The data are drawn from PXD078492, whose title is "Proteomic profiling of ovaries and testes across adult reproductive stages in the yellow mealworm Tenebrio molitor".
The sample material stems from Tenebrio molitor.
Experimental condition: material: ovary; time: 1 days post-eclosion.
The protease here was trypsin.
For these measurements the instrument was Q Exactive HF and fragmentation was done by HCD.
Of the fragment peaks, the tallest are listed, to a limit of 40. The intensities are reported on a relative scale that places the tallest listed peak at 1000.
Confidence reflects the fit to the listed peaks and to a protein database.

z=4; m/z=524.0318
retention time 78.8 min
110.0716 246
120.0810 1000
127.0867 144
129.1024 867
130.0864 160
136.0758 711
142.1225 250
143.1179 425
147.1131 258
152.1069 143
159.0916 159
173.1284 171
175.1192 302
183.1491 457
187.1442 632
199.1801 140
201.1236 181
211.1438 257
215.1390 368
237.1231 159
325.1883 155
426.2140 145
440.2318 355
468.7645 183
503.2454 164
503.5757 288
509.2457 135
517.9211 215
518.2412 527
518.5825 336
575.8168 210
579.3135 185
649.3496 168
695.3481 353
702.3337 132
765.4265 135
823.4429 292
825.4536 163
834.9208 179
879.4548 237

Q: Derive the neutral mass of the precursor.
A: It is 2092.098 Da, since (m/z − 1.00728) × 4 gives that value.

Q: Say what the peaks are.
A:
120.0810 imm. F
129.1024 y1-H2O
130.0864 y1-NH3
136.0758 imm. Y
147.1131 y1
187.1442 a2
215.1390 b2
325.1883 internal PLN
468.7645 y7 2+
575.8168 y9 2+
649.3496 y10 2+
695.3481 y5
823.4429 y6
834.9208 y13 2+

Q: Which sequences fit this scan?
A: {"LTPLNEQFDVIKDNYRK": "99%"}

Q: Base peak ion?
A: Peak at m/z 120.0810, assigned imm. F: the immonium ion of phenylalanine.

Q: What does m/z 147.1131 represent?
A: Assignment for m/z 147.1131: y1, i.e. the last residue (K), charge 1+.